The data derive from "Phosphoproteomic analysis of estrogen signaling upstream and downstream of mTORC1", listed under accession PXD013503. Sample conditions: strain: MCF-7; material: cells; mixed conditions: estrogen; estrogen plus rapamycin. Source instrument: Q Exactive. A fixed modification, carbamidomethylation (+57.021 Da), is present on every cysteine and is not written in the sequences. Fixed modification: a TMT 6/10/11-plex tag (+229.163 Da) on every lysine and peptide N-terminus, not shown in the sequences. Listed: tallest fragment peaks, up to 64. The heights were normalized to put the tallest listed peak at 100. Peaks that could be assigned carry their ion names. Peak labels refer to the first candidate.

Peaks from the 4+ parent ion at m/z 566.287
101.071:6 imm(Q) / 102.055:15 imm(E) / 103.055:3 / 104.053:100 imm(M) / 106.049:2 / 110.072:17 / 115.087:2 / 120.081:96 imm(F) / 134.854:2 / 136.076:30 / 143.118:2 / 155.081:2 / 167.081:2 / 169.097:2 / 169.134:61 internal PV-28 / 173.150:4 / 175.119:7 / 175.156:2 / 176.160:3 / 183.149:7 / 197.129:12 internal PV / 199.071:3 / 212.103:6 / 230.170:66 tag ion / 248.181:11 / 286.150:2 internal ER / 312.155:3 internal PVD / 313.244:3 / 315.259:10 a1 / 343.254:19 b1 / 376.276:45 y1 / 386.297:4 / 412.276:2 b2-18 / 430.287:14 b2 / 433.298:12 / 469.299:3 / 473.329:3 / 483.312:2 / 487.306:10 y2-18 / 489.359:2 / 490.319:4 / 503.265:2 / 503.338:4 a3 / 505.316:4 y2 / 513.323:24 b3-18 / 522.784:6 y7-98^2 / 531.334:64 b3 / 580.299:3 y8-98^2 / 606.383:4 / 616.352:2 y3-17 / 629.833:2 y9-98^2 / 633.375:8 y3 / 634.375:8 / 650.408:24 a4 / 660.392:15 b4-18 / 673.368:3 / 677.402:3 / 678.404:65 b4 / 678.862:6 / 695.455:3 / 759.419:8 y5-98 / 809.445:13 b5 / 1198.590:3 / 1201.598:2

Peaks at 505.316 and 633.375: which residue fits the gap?
Taking the difference yields 128.059, in agreement with glutamine (Q), residue mass 128.059.

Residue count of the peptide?
It has 15 residues.

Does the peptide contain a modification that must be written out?
Yes - phosphorylation on S12.

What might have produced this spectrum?
LSTFMPVDERGS(ph)QEK - 0.99

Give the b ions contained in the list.
b1, b2, b3, b4 and b5.